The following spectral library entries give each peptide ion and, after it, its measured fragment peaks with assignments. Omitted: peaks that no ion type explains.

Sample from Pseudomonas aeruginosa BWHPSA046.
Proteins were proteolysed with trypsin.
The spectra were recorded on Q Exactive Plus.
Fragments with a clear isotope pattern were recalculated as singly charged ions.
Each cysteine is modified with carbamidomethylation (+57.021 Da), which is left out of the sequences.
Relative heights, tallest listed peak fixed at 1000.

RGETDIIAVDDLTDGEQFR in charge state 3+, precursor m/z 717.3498
171.113;62 "AV internal"
175.119;155 "y1"
185.128;41 "IA internal"
201.123;75 "DI-CO internal"
229.119;64 "DI internal"
286.141;72 "AVD internal"
322.187;62 "y2"
330.130;89 "VDD internal"
393.212;87 "b7++"
401.164;73 "AVDD internal"
450.248;110 "y3"
559.245;210 "b5"
561.272;28 "y4-H2O"
579.285;35 "y4"
636.310;510 "y5"
672.331;780 "b6"
751.336;496 "y6"
785.416;654 "b7"
828.459;37 "a8"
852.383;698 "y7"
856.452;1000 "b8"
955.525;150 "b9"
965.466;195 "y8"
1080.496;144 "y9"
1177.523;53 "y10-H2O"
1178.489;45 "y10-NH3"
1185.574;492 "b11"
1195.530;358 "y10"
1294.585;68 "y11"
1365.627;60 "y12"
Estimated confidence: 99%

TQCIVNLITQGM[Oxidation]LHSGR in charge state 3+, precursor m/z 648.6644
175.119;259 "y1"
212.103;87 "b2-H2O"
230.114;588 "b2"
319.173;213 "y3"
327.202;237 "IVN internal"
390.143;261 "b3"
558.280;244 "y10++"
709.370;241 "y7-CH4SO"
773.377;400 "y7"
829.425;119 "b7"
901.432;142 "y8"
938.478;576 "y9-CH4SO"
1002.479;1000 "y9"
1051.562;152 "y10-CH4SO"
1115.560;307 "y10"
1342.690;262 "y12"
1441.758;254 "y13"
1714.875;265 "y15"
Estimated confidence: 99%

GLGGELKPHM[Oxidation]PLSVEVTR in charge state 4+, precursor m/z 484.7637
143.118;985 "a2"
171.113;236 "b2"
175.119;675 "y1"
228.135;156 "b3"
244.093;175 "GGE internal"
259.140;132 "y2-NH3"
276.167;353 "y2"
375.236;615 "y3"
504.277;1000 "y4"
658.344;206 "b13-H2O++"
690.374;524 "y6"
900.515;350 "y8"
1036.522;344 "b10"
1246.655;206 "b12"
1333.702;201 "b13"
Estimated confidence: 98%

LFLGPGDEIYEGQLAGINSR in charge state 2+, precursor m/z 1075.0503
175.119;90 "y1"
233.165;206 "a2"
261.158;319 "b2"
270.108;98 "PGD internal"
318.180;37 "FLG internal"
327.130;119 "GPGD internal"
376.193;184 "y3"
399.152;75 "PGDE internal"
512.235;50 "PGDEI internal"
546.298;312 "y5"
617.335;229 "y6"
730.425;184 "y7"
802.393;38 "y15-H2O++"
829.408;36 "b8"
915.502;485 "y9"
1044.545;495 "y10"
1066.549;50 "precursor-NH3++"
1190.589;55 "y11-NH3"
1207.605;1000 "y11"
1320.690;308 "y12"
1449.736;260 "y13"
1564.741;75 "y14"
1621.776;66 "y15"
1718.833;376 "y16"
1775.858;509 "y17"
1888.937;205 "y18"
Estimated confidence: 99%

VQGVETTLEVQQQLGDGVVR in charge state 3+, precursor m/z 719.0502
175.119;316 "y1"
187.144;113 "TL-CO internal"
211.108;140 "b2-NH3"
215.140;42 "TL internal"
228.134;314 "b2"
229.118;116 "VE internal"
243.133;86 "LE internal"
257.124;124 "QQ internal"
285.156;157 "b3"
413.231;51 "y8-H2O++"
430.276;422 "y4"
477.266;76 "y9-H2O++"
513.268;51 "b5"
541.289;160 "y10-H2O++"
545.300;130 "y5"
602.326;1000 "y6"
697.357;56 "b7-H2O"
715.410;720 "y7"
810.429;119 "b8-H2O"
843.463;336 "y8"
954.501;142 "y9-NH3"
957.487;364 "b9"
971.531;506 "y9"
1082.552;91 "y10-NH3"
1099.585;315 "y10"
Estimated confidence: 99%